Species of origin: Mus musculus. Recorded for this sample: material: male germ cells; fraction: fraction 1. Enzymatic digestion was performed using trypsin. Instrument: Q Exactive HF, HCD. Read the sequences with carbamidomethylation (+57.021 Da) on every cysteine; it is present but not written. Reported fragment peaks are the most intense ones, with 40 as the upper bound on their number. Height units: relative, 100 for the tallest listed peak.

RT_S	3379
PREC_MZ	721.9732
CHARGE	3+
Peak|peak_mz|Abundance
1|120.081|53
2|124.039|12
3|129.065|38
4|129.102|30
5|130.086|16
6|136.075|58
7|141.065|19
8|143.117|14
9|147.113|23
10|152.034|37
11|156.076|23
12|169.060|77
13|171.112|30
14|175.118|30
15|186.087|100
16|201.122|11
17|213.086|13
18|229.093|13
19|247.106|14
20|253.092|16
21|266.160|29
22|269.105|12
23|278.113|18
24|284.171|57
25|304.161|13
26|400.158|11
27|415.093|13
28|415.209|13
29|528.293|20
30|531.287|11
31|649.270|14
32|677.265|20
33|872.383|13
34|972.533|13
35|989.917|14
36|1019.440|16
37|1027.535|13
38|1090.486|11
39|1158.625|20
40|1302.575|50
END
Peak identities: 147.113 is y1 +K, 284.171 is y2 +H, 415.209 is y3 +M, 528.293 is y4 +L, 872.383 is y7 +DND, 1019.440 is y8 +F, 1090.486 is y9 +A, 1302.575 is y11 +PD, 989.917 is y16²⁺, 186.087 is b2 +GQ, 129.102 is y1-H2O, 130.086 is y1-NH3, 266.160 is y2-H2O, 169.060 is b2-NH3, 213.086 is int PD, 253.092 is int DH, 269.105 is int MH, 278.113 is int YN, 400.158 is int FDH, 120.081 is imm(F), 136.075 is imm(Y)
Top candidate: GQYNFDHPDAFDNDLMHK
Match confidence: 0.90
Mods: none | Precursor mass error: -6.4 ppm | Cleavages seen: 9 of 17 | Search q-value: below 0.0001 | From protein: Uridine-cytidine kinase 1 (Uck1, P52623) | Taxon: Mus musculus | Observed mass: 2162.898 Da | Order not shown by the fragments: G1-Q2, Y3-H7, P8-D9, D12-D14